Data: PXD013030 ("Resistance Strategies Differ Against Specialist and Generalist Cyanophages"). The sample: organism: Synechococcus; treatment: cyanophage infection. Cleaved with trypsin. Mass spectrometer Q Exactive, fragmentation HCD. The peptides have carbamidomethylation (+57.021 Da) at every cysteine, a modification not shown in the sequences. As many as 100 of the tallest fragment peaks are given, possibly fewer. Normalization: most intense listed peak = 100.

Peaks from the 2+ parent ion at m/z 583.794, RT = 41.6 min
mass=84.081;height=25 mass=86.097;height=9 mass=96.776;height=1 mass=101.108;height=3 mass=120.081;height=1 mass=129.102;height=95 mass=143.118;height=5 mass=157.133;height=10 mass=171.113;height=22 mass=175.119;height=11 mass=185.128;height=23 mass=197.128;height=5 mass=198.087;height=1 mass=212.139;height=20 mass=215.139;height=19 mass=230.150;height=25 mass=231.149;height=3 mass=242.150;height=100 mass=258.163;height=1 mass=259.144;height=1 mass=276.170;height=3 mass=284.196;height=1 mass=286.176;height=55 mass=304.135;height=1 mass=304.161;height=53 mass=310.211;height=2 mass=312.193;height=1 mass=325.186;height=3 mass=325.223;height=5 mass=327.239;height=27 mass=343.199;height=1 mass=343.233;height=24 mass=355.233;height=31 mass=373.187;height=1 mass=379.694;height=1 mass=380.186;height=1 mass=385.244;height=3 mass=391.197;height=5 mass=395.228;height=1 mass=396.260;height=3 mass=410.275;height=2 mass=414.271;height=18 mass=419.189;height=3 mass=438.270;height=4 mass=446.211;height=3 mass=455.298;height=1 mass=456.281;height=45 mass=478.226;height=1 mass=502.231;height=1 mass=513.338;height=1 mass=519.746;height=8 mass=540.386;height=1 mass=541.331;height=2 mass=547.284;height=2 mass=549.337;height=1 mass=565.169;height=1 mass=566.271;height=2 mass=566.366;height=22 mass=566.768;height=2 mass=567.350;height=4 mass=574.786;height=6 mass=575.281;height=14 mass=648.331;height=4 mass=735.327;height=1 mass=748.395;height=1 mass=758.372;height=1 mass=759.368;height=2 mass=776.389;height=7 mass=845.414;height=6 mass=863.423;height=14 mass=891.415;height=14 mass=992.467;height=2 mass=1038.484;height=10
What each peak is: 175.119 -> y1; 304.161 -> y2; 419.189 -> y3; 547.284 -> y4; 648.331 -> y5; 776.389 -> y6; 891.415 -> y7; 446.211 -> y7++; 1038.484 -> y8; 519.746 -> y8++; 276.170 -> b2; 391.197 -> b3; 748.395 -> b6; 863.423 -> b7; 992.467 -> b8; 758.372 -> y6-H2O; 759.368 -> y6-NH3; 379.694 -> y6-H2O++; 380.186 -> y6-NH3++; 258.163 -> b2-H2O; 259.144 -> b2-NH3; 373.187 -> b3-H2O; 502.231 -> b4-NH3; 845.414 -> b7-H2O; 101.108 -> a1; 574.786 -> precursor-H2O++; 575.281 -> precursor-NH3++; 84.081 -> immonium K-NH3; 120.081 -> immonium F
Leading candidate: KFDQTKDER (prob. 99%)
Formula: C49H79N15O18 | Intensity explained: 25% | Bond coverage: 8 of 8 | Precursor neutral mass: 1165.573 Da | Residues whose order the peaks leave open: none